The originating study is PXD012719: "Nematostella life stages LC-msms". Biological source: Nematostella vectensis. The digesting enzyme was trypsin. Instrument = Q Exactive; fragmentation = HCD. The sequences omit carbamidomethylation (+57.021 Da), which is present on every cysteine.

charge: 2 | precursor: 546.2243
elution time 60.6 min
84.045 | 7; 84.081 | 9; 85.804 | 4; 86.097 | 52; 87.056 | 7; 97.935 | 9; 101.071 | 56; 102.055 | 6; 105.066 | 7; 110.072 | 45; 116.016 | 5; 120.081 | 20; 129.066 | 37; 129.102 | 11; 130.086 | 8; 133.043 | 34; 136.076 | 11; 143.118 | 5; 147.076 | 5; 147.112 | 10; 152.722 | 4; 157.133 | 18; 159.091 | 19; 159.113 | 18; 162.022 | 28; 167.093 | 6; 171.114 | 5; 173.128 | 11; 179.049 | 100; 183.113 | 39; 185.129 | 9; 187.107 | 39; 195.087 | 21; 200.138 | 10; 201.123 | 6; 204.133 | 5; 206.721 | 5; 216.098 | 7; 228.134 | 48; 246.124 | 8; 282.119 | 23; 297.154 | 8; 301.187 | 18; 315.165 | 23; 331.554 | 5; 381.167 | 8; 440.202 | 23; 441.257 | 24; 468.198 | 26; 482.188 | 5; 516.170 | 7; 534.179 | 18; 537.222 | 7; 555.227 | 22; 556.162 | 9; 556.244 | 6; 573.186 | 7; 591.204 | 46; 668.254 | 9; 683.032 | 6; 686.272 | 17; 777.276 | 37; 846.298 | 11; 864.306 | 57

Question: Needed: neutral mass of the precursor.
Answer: First m/z − 1.00728, then × 2: 1090.434 Da.

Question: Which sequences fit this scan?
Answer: GAVSWGHSMC (prob. 0.99)

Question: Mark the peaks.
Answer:
a2	101.071
Imm-H	110.072
b2	129.066
Imm-C(cam)	133.043
AV-CO internal	143.118
Imm-W	159.091
VS-CO internal	159.113
GH-CO internal	167.093
AV internal	171.114
y1	179.049
VS internal	187.107
GH internal	195.087
a3	200.138
b3	228.134
GHS internal	282.119
b4-H2O	297.154
b4	315.165
WGH internal	381.167
SWGH internal	468.198
y8^2+	482.188
y4-H2O	516.170
y4	534.179
p-H2O^2+	537.222
y5-H2O	573.186
y5	591.204
y6	777.276
y7-H2O	846.298
y7	864.306